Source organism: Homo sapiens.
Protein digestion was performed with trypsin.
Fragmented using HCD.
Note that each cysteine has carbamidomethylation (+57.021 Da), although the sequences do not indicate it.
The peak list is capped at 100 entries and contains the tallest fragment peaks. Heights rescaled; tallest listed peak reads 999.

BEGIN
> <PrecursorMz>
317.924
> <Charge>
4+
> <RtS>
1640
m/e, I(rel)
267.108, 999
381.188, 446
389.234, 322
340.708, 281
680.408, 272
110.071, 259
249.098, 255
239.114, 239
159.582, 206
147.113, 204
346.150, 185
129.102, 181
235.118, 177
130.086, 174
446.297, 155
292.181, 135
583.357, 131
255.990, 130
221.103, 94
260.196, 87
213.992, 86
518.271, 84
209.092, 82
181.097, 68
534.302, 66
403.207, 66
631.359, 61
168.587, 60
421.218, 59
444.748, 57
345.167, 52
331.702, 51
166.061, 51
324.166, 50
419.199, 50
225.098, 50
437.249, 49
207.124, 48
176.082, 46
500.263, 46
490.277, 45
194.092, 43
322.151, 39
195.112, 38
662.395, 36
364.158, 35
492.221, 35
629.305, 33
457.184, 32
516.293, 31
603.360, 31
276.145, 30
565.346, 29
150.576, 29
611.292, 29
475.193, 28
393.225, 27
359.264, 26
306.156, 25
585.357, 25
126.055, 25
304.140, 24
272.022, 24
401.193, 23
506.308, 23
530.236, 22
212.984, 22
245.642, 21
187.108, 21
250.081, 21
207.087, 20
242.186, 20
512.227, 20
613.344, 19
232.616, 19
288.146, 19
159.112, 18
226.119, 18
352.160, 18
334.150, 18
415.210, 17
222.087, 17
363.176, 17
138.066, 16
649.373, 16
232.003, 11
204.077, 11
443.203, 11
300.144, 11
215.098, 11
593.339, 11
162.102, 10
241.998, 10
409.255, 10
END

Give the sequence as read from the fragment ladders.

Precursor record: m/z 317.924 | charge 4+ | neutral mass 1267.667 Da.

y series read C-terminus first; origin at water plus a proton (19.018):
y1 147.113: +128.095 = K
y2 260.196: +113.083 = L/I
y3 359.264: +99.068 = V
y4 446.297: +87.033 = S
y5 583.357: +137.060 = H
y6 680.408: +97.051 = P
From the last y ion to the intact peptide (MH+): 588.27 = residues left unassigned

The b ions, taken from the N-terminus, build up from a proton (1.007):
b2 267.108: +266.101 = a gap that fits E + H (order open)
b3 364.158: +97.050 = P
b4 492.221: +128.063 = Q

From b 492.221, y 680.408 and the neutral mass: 97.05 = P

Combined: [266.101]PQPPHSVLK. These steps give only the mass of each gap. Mass does not tell L from I, so L stands for either.

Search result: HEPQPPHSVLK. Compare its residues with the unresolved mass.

266.101: HE, 266.102 by calculation
The whole peptide comes to 1267.667 Da, against 1267.667 measured.

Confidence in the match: high
Fragment assignments:
267.108	b2
389.234	y7++
340.708	y6++
680.408	y6
110.071	imm(H)
249.098	b2-H2O
239.114	a2
147.113	y1
346.150	b3-H2O
129.102	y1-H2O
235.118	int PH
130.086	y1-NH3
446.297	y4
292.181	y5++
583.357	y5
260.196	y2
518.271	int PPHSV
534.302	int PHSVL
631.359	int PPHSVL
421.218	int PHSV
444.748	y8-NH3++
331.702	y6-H2O++
324.166	int HSV
225.098	int HS
437.249	int HSVL
207.124	int PH-CO
322.151	int PHS
195.112	int PP
662.395	y6-H2O
364.158	b3
492.221	b4
565.346	y5-H2O
475.193	b4-NH3
359.264	y3
306.156	int HSV-H2O
304.140	b8+++
187.108	int SV
207.087	int HS-H2O
242.186	y2-H2O
159.112	int SV-CO
226.119	int PQ